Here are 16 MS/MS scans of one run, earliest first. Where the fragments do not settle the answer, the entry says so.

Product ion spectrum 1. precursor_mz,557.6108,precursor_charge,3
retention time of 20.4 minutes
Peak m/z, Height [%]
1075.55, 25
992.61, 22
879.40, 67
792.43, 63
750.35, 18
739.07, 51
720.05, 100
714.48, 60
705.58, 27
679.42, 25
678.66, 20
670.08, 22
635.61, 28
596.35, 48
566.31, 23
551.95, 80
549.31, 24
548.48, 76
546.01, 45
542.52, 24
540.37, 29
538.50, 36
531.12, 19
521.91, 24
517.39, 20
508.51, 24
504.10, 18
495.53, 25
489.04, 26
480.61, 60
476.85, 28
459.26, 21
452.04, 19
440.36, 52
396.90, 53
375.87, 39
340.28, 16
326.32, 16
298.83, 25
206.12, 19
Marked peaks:
ion	m/z
y5	705.58
y6 +S	792.43
b7++	396.90
b11++	635.61
y9-H2O++	566.31
b5-H2O	504.10
y7++ or b8++	440.36
y7 or b8	879.40
prec-H2O+++	551.95
Assignment: GYGM[Oxidation]PRNSSRFINR
Match probability: 25%
Close rivals: something else (75%)

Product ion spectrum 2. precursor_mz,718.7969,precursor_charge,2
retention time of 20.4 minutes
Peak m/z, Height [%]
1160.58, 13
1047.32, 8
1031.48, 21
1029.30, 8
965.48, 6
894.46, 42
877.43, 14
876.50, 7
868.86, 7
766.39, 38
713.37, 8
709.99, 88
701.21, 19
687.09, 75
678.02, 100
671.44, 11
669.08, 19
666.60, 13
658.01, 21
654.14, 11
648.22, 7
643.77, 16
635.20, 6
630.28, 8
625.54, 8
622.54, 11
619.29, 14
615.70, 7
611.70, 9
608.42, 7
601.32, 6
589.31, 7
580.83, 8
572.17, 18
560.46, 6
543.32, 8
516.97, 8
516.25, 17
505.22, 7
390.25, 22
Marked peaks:
ion	m/z
y4	390.25
y5 +D	505.22
y6 +N	619.29
y7 +F	766.39
y8 +Q	894.46
y9 +H	1031.48
y9++	516.25
y10 +E	1160.58
y10++	580.83
b4	543.32
b5 +Q	671.44
b8 +FND	1047.32
y6-H2O	601.32
y8-H2O	876.50
y8-NH3	877.43
b5-NH3 or y11++	654.14
prec-H2O++	709.99
Assignment: EM[Oxidation]EHQFNDSGAR
Match probability: 99%
Close rivals: -
Modifications: oxidation on M2; Formula: C57H85N19O23S; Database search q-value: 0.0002

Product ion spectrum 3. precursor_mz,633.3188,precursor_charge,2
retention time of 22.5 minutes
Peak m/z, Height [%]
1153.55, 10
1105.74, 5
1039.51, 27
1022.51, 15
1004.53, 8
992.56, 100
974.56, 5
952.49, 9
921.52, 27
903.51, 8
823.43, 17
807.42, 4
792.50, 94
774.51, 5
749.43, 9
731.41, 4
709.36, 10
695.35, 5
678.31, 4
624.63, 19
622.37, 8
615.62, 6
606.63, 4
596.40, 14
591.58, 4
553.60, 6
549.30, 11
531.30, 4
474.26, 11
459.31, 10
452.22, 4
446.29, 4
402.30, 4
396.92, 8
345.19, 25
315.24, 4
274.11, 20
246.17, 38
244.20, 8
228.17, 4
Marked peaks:
ion	m/z
y2 +PK	244.20
y3 +A	315.24
y4 +S	402.30
y5 +G	459.31
y6 +H	596.40
y7 +V	695.35
y8 +P	792.50
y8++	396.92
y9 +E	921.52
y10 +A	992.56
y11 +L	1105.74
y11++	553.60
b2 +C[Carbamidomethyl]L	274.11
b3 +A	345.19
b4 +E	474.26
b7 +PVH	807.42
b10 +GSA	1022.51
y7-NH3	678.31
y8-H2O	774.51
y9-H2O	903.51
y10-H2O	974.56
b10-H2O	1004.53
a2	246.17
a4	446.29
prec-H2O++	624.63
Assignment: C[Carbamidomethyl]LAEPVHGSAPK
Match probability: 99%
Close rivals: -
Modifications: carbamidomethylation on C1; Formula: C54H88N16O17S; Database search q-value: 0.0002

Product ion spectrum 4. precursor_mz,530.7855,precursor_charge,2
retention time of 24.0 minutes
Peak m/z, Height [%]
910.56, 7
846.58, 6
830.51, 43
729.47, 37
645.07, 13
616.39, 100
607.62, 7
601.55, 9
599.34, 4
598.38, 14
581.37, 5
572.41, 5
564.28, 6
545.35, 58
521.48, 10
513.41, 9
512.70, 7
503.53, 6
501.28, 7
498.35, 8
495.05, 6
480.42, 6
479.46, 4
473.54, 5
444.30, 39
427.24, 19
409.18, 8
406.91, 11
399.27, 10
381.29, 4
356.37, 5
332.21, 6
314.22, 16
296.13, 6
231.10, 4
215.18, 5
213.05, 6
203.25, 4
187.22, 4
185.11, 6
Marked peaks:
ion	m/z
y4	444.30
y5 +T	545.35
y6 +A	616.39
y7 +L	729.47
y8 +T	830.51
b2 +ET	231.10
b3 +T	332.21
y6-H2O	598.38
y8-H2O++	406.91
b2-H2O	213.05
b3-H2O	314.22
b5-H2O	498.35
a2	203.25
b4-H2O or y4-NH3	427.24
Assignment: ETTLATPATR
Match probability: 98%
Close rivals: -
Modifications: none; Formula: C44H77N13O17; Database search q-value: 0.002

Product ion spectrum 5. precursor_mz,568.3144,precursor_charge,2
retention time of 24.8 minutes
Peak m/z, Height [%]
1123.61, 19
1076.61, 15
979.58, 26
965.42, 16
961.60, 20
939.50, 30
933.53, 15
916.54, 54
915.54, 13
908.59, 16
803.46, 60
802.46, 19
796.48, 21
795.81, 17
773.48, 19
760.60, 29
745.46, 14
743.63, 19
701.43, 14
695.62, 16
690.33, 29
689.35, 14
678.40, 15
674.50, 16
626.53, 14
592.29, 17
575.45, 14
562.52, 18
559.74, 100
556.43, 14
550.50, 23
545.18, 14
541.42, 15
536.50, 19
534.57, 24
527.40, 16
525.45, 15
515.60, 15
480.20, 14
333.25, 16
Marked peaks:
ion	m/z
y3 +SAR	333.25
y7	745.46
y8 +Y	908.59
y9 +A	979.58
b5	575.45
b6 +V	674.50
b7 +E	803.46
b9 +SA	961.60
a9	933.53
prec-H2O++	559.74
Assignment: RAYLAVESAR
Match probability: 95%
Close rivals: -
Modifications: none; Formula: C49H82N16O15; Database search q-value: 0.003

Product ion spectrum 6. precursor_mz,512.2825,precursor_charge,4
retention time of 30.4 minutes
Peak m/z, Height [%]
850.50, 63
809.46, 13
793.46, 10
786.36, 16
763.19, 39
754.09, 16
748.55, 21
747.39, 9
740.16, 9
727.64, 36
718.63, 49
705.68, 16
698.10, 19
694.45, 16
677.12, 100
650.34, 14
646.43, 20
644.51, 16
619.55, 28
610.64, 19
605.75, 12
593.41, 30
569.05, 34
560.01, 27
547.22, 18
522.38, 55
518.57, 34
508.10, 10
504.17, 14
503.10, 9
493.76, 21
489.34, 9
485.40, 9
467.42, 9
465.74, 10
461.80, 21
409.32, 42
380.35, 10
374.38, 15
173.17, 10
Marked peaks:
ion	m/z
y3 +YAR	409.32
y4 +L	522.38
y5 +A	593.41
y6 +T	694.45
y7 +D	809.46
b8++	461.80
b9++ +I	518.57
b10++ +T	569.05
b11++ +T	619.55
b12++ +D	677.12
b13++ +T	727.64
b14++ +A	763.19
b10-H2O++	560.01
b11-H2O++	610.64
b13-H2O++	718.63
b14-H2O++	754.09
prec-H2O++++	508.10
Assignment: NRDRPAIVITTDTALYAR
Match probability: 98%
Close rivals: -
Modifications: none; Formula: C88H148N28O28; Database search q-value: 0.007

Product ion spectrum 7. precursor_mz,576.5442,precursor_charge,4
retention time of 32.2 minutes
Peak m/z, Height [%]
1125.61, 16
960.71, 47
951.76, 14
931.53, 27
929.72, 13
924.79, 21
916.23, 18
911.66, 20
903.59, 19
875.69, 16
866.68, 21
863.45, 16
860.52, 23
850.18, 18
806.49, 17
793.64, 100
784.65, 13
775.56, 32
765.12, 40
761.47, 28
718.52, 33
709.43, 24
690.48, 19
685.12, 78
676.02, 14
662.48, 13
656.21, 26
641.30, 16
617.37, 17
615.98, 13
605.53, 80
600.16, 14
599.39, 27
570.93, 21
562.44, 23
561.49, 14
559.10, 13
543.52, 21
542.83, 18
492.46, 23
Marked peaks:
ion	m/z
y5	561.49
y6 +E	690.48
y7 +A	761.47
y8 +V	860.52
y9 +A	931.53
y11 +GH	1125.61
y14++ +GSV	685.12
y15++ +C[Carbamidomethyl]	765.12
y16++ +G	793.64
y17++ +L	850.18
b4	492.46
b5 +I	605.53
b6 +L	718.52
b7 +G	775.56
b18++	929.72
y16-H2O++	784.65
Assignment: TRYAILGC[Carbamidomethyl]GSVGHAVAEDLTGR
Match probability: 99%
Close rivals: -
Modifications: carbamidomethylation on C8; Formula: C97H159N31O32S; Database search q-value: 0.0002

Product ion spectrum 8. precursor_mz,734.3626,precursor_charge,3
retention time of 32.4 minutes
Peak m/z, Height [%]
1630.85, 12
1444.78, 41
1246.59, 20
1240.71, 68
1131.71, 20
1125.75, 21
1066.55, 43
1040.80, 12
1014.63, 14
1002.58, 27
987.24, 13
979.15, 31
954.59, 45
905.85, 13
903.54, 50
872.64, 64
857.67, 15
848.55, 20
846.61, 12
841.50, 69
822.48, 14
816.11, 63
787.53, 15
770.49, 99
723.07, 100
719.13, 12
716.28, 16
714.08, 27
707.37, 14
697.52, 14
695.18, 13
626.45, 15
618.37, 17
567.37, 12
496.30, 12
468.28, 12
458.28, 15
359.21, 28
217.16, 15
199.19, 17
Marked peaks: none made
Assignment: unassigned

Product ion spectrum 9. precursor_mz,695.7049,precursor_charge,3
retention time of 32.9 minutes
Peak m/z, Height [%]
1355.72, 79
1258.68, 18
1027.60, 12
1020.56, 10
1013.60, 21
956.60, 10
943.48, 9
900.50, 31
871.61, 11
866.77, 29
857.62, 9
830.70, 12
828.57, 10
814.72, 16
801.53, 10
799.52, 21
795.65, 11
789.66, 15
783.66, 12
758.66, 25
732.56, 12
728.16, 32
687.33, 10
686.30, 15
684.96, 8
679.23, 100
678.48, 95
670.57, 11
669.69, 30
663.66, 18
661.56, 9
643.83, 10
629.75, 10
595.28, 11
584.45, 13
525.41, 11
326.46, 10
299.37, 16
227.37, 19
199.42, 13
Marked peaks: none made
Assignment: no confident match

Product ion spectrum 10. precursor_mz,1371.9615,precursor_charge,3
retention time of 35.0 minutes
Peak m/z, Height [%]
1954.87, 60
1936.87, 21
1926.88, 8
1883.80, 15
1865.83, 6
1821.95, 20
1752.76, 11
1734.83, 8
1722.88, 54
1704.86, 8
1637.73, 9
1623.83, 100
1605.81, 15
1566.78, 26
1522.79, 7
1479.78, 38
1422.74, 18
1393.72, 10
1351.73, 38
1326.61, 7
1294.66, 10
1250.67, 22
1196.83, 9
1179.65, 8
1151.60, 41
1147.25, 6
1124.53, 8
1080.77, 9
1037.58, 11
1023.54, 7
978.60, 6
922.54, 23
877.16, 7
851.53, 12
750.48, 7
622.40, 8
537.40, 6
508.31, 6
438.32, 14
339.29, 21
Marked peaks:
ion	m/z
y4	508.31
y5 +N	622.40
y6 +Q	750.48
y7 +T	851.53
y8 +A	922.54
y9 +D	1037.58
y10 +N	1151.60
y11 +V	1250.67
y12 +T	1351.73
y13 +A	1422.74
y14 +G	1479.78
y15 +S	1566.78
y16 +G	1623.83
y17 +V	1722.88
y18 +V	1821.95
y21++ +PIQ	1080.77
b10	1023.54
b12 +GV	1179.65
b13 +D	1294.66
b14 +V	1393.72
b15 +E	1522.79
b16 +D	1637.73
b17 +D	1752.76
b17++	877.16
b18 +M	1883.80
b19 +A	1954.87
b22++ +PIQ	1147.25
b23++ +V	1196.83
y17-H2O	1704.86
b18-H2O	1865.83
b19-H2O	1936.87
a19	1926.88
y16-H2O or y31-H2O++	1605.81
Assignment: ESGQNLGAEHGVDVEDDMAPIQVVGSGATVNDATQNAFDR
Match probability: 99%
Close rivals: -
Modifications: none; Formula: C169H265N51O67S; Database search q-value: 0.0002

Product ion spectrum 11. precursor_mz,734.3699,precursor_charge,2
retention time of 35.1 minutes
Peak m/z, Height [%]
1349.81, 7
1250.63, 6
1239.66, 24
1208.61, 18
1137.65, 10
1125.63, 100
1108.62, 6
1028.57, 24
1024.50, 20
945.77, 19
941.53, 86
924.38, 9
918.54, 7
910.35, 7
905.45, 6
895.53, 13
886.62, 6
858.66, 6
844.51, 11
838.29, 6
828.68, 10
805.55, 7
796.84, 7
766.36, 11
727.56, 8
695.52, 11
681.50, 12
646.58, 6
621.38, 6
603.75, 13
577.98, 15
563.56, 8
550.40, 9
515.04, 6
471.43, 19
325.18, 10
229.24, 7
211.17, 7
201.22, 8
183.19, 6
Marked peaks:
ion	m/z
y4	550.40
y5 +M	681.50
y6 +Y	844.51
y7 +P	941.53
y7++	471.43
y8 +S	1028.57
y8++	515.04
y9 +P	1125.63
y9++	563.56
y10 +N	1239.66
b2 +EV	229.24
b8	918.54
y9-NH3	1108.62
b2-H2O	211.17
b3-H2O	325.18
a2	201.22
Assignment: EVNPSPYMYVLR
Match probability: 98%
Close rivals: -
Modifications: none; Formula: C67H102N16O19S; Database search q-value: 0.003

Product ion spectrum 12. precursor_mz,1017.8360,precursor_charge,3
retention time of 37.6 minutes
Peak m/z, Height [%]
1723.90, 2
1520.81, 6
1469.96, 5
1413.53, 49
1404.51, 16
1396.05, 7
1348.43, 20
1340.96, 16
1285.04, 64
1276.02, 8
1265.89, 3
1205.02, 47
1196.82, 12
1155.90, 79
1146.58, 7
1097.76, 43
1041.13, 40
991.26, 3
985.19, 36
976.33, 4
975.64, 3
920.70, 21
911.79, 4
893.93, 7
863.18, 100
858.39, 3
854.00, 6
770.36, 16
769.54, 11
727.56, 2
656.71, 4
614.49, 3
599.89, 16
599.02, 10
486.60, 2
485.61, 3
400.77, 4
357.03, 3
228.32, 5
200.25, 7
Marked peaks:
ion	m/z
y10	1196.82
y10++	599.02
y13++ +PED	769.54
y14 +W	1723.90
y17++ +LED	1041.13
y18++ +L	1097.76
y19+++ +D	770.36
y20++ +V	1205.02
y21++ +C[Carbamidomethyl]	1285.04
y22++ +Q	1348.43
y23++ +E	1413.53
y24++ +I	1469.96
b7	858.39
b22++	1340.96
y13-NH3	1520.81
y16-H2O++	975.64
y23-H2O++ or y23-NH3++	1404.51
Assignment: IIEQC[Carbamidomethyl]VDLLEDWPEDERNIQANVPR
Match probability: 99%
Close rivals: -
Modifications: carbamidomethylation on C5; Formula: C131H207N37O45S; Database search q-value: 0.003

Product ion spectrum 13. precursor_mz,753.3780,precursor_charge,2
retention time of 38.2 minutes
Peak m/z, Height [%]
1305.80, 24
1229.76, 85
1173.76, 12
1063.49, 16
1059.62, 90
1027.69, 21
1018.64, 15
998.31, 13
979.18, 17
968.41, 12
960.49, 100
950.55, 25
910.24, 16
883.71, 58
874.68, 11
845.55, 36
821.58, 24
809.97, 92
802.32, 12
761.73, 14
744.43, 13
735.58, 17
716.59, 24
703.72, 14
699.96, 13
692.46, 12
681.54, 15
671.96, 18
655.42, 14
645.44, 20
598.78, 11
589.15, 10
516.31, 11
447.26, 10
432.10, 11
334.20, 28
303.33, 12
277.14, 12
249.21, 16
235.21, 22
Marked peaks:
ion	m/z
y4	516.31
y5 +E	645.44
y6 +A	716.59
y7 +E	845.55
y8 +D	960.49
y9 +V	1059.62
y11 +GL	1229.76
b2 +FE	277.14
b3 +G	334.20
b4 +L	447.26
a2	249.21
prec-H2O++	744.43
Assignment: FEGLVDEAEEVLR
Match probability: 99%
Close rivals: -
Modifications: none; Formula: C66H104N16O24; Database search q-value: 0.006

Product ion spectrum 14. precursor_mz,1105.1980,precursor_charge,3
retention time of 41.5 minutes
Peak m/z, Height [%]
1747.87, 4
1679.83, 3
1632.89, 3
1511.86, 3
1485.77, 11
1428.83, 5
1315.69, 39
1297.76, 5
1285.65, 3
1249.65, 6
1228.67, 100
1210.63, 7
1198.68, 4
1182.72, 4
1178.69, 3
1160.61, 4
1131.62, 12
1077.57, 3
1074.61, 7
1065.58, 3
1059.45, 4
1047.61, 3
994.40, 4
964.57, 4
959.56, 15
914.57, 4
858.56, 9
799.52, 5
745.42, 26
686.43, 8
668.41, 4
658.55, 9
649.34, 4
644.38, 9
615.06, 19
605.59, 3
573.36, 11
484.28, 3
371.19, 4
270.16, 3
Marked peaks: none made
Assignment: unknown

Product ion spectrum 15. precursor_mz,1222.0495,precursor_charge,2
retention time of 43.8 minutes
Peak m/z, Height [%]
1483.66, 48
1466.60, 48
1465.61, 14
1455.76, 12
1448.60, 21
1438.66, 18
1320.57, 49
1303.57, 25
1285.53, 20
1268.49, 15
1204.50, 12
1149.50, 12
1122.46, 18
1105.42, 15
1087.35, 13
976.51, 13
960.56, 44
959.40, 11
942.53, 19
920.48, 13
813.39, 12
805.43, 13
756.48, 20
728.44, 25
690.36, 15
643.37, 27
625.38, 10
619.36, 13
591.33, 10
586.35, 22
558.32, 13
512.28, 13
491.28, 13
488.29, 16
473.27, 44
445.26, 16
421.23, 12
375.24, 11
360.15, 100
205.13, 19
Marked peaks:
ion	m/z
y2 +GE	205.13
y4 +GL	375.24
y5 +L	488.29
y9	960.56
b4	491.28
b5 +Q	619.36
b6 +A	690.36
b7 +D	805.43
b8 +D	920.48
b10 +ND	1149.50
b12 +NG	1320.57
b13 +Y	1483.66
y9-H2O	942.53
b4-H2O	473.27
b12-NH3	1303.57
b13-H2O	1465.61
b13-NH3	1466.60
a5	591.33
Assignment: VVYEQADDNDNGYPFDLLGLGE
Match probability: 99%
Close rivals: -
Modifications: none; Formula: C108H155N25O40; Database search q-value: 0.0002

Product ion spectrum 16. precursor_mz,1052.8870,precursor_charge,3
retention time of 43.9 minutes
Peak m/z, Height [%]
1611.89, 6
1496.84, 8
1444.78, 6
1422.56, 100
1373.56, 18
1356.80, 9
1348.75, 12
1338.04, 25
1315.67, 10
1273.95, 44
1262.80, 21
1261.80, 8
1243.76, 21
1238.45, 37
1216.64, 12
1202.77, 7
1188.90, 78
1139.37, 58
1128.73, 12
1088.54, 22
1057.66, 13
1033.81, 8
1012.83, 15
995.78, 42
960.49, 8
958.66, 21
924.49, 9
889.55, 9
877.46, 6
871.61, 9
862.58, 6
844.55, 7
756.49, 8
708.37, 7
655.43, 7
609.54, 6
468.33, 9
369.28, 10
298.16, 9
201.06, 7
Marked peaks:
ion	m/z
y7	655.43
y9 +SF	889.55
y12 +TLV	1202.77
y18++	960.49
y19++ +A	995.78
y21++ +AD	1088.54
y22++ +T	1139.37
y23++ +V	1188.90
y25++ +AV	1273.95
y26++ +E	1338.04
y27++ +A	1373.56
y28++ +P	1422.56
b2 +EA	201.06
b9-H2O	862.58
y24++ or b13	1238.45
Assignment: EALPAEAVVTADAGGFRLWTLVSFPAAGPSR
Match probability: 90%
Close rivals: -
Modifications: none; Formula: C144H222N38O42; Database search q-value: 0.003

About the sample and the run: Cell pellet bead-beaten in RIPA buffer; proteins separated on 3-8% Tris-acetate gel, silver-stained, sliced by size range, reduced, alkylated, trypsin-digested in gel; nanoLC-MS/MS on Orbitrap Fusion Lumos. The sample: run type: fraction series; organism: Candidatus Nanohaloarchaeum antarcticus with Halorubrum lacusprofundi (enrichment co-culture); material: cells (whole cell protein extract); extract: SDS-PAGE gel slice, in-gel trypsin digest; fraction: gel slice 52-95 kDa. Digestion enzyme: trypsin. Spectrometer: Orbitrap Fusion Lumos. Expect fragment mass errors of up to 0.5 m/z.